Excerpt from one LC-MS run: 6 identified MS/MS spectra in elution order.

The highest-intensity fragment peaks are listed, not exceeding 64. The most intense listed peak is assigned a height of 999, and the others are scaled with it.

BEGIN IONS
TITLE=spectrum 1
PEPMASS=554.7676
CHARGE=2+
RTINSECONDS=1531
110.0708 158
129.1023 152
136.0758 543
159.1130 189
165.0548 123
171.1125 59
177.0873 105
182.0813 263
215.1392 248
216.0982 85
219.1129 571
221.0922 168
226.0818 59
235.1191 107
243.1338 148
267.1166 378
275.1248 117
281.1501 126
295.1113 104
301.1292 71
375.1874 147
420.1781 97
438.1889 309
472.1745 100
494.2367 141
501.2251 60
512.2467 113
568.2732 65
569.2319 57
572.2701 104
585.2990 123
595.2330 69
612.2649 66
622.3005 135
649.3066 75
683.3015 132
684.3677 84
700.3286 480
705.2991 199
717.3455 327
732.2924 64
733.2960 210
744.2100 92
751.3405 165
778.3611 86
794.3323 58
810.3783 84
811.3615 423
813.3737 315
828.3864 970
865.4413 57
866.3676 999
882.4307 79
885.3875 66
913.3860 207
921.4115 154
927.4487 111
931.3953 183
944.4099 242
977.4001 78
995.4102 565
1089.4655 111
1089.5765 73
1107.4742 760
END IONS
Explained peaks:
- y1 +Y, 182.0813
- y2 +V, 281.1501
- y7, 865.4413
- b4, 501.2251
- b5 +A, 572.2701
- b6 +Q, 700.3286
- b7 +Q, 828.3864
- b8 +V, 927.4487
- b2-H2O, 226.0818
- b6-NH3, 683.3015
- b7-H2O, 810.3783
- b7-NH3, 811.3615
- a2, 216.0982
- imm Y, 136.0758
Assignment: NEKEAQQVY 0.99
Order not fixed by the main ion series: N1-E2, K3-E4
Further peaks fit a co-eluting peptide: YMYHHPTSA (2+), giving y2 177.0873, b2 295.1113, y4 375.1874, y5 512.2467, b4 595.2330, y6 649.3066, b5 732.2924

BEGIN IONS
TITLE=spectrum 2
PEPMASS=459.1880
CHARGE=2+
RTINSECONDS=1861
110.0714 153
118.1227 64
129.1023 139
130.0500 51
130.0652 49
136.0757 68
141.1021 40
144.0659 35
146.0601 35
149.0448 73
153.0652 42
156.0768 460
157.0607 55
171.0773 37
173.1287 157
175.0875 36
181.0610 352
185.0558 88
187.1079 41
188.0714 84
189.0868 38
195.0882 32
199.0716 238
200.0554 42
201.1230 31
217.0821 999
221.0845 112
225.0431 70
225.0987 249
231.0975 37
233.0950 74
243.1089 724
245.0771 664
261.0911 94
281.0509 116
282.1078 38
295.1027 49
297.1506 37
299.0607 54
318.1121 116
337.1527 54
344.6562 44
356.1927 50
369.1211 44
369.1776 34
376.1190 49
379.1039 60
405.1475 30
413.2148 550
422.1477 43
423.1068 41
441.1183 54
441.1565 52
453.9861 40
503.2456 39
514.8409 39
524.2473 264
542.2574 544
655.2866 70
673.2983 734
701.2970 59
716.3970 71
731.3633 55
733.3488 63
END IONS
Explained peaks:
- y1 +H, 156.0768
- y2 +S, 243.1089
- y3 +I, 356.1927
- y4 +G, 413.2148
- y5 +E, 542.2574
- y6 +M, 673.2983
- y6++, 337.1527
- b2 +DE, 245.0771
- b3 +M, 376.1190
- y2-H2O, 225.0987
- y5-H2O, 524.2473
- y6-H2O, 655.2866
- a2, 217.0821
- int(IS-CO), 173.1287
- int(IS), 201.1230
- int(EM-CO), 233.0950
- int(EM), 261.0911
- int(MEG), 318.1121
- imm H, 110.0714
Assignment: DEMEGISH 0.99
Order not fixed by the main ion series: D1-E2

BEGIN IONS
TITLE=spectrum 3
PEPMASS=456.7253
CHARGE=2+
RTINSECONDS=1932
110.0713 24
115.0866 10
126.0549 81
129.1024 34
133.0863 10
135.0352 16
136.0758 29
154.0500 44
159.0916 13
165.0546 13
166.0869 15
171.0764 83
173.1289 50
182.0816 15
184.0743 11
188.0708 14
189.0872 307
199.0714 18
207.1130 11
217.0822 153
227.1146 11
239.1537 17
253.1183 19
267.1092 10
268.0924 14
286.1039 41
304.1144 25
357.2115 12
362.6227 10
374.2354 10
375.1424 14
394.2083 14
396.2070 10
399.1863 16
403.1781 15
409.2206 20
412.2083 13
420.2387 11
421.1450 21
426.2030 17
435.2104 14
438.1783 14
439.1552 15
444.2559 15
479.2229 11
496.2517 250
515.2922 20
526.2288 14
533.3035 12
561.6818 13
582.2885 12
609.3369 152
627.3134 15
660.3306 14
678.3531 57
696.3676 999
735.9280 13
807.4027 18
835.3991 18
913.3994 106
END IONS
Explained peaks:
- y1 +Y, 182.0816
- y2 +A, 253.1183
- y3 +R, 409.2206
- y4 +S, 496.2517
- y5 +I, 609.3369
- y6 +S, 696.3676
- b2 +SE, 217.0822
- b3 +S, 304.1144
- b6 +ISR, 660.3306
- y4-NH3, 479.2229
- y6-H2O, 678.3531
- y7-H2O, 807.4027
- b2-H2O, 199.0714
- b3-H2O, 286.1039
- b4-H2O, 399.1863
- a2, 189.0872
- int(SISR), 444.2559
- imm Y, 136.0758
Assignment: SESISRAY 0.99
Order not fixed by the main ion series: S1-E2

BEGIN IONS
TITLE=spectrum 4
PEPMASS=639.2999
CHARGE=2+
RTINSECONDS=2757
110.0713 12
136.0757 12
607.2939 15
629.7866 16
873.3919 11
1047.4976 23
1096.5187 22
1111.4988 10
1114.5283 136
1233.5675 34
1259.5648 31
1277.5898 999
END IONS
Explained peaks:
- y7, 1047.4976
- b8, 1096.5187
- y6-H2O, 873.3919
- p, 1277.5898
- imm Y, 136.0757
Assignment: TEREYFNRY 0.90
Order not fixed by the main ion series: T1-E2, R3-R8

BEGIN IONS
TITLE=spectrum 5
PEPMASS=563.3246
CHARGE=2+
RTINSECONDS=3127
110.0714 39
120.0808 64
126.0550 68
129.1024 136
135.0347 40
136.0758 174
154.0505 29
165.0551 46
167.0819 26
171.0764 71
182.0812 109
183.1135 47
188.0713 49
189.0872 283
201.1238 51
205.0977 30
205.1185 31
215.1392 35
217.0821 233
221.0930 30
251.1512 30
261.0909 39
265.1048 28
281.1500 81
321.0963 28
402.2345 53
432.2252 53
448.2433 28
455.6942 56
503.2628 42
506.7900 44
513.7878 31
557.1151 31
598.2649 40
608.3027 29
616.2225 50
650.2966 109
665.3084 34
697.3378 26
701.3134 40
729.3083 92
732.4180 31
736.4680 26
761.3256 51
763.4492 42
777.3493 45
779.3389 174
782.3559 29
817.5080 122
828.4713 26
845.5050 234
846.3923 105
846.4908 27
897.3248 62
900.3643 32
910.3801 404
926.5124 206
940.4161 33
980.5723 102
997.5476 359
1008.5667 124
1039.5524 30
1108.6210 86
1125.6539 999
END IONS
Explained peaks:
- y2 +YV, 281.1500
- y6, 763.4492
- y7 +Y, 926.5124
- y8 +A, 997.5476
- b6, 732.4180
- b7 +I, 845.5050
- b8 +Y, 1008.5667
- b2-NH3, 183.1135
- b7-NH3, 828.4713
- a7, 817.5080
- a8, 980.5723
- imm Y, 136.0758
Assignment: KAYNRVIYV 0.99
Order not fixed by the main ion series: N4-V6
Further peaks fit a co-eluting peptide: SEMEM(+15.99)AHLY (2+), giving y1 182.0812, b2 217.0821, y3 432.2252, y4 503.2628, y5 650.2966, y6 779.3389, y7 910.3801

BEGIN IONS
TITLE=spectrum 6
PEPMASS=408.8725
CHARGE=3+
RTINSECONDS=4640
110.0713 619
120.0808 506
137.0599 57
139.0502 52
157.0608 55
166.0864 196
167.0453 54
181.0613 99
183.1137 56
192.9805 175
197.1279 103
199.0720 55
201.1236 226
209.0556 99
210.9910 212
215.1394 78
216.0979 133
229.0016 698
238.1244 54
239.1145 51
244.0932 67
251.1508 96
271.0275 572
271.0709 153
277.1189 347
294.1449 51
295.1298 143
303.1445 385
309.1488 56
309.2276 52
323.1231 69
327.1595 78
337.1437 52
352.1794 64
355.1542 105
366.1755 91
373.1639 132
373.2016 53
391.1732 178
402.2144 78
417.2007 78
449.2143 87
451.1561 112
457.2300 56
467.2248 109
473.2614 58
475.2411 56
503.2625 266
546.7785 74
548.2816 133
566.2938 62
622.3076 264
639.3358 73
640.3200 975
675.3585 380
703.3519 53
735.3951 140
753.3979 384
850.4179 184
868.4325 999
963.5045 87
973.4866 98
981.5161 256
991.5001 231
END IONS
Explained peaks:
- y1 +F, 166.0864
- y2 +H, 303.1445
- y3 +V, 402.2144
- y4 +T, 503.2625
- y5 +H, 640.3200
- y6 +L, 753.3979
- y7 +D, 868.4325
- y8 +I, 981.5161
- b2 +NE, 244.0932
- y5-H2O, 622.3076
- y6-H2O, 735.3951
- y7-H2O, 850.4179
- y8-H2O, 963.5045
- y9-H2O++, 546.7785
- a2, 216.0979
- int(TV-H2O), 183.1137
- int(TV), 201.1236
- int(HT), 239.1145
- int(LH), 251.1508
- int(DLH), 366.1755
- int(DLHT), 467.2248
- int(HTVH), 475.2411
- imm H, 110.0713
- imm F, 120.0808
Assignment: NEIDLHTVHF 0.99
Order not fixed by the main ion series: N1-E2

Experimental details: The sample originates from Homo sapiens. Recorded for this sample: material: primary tumor tissue (large intestine); clinical group: colorectal adenocarcinoma; extract: HLA class I peptides (W6/32 immunoprecipitation). The peptides under study were measured in the absence of a protease digestion step. Acquisition instrument: Orbitrap Ascend.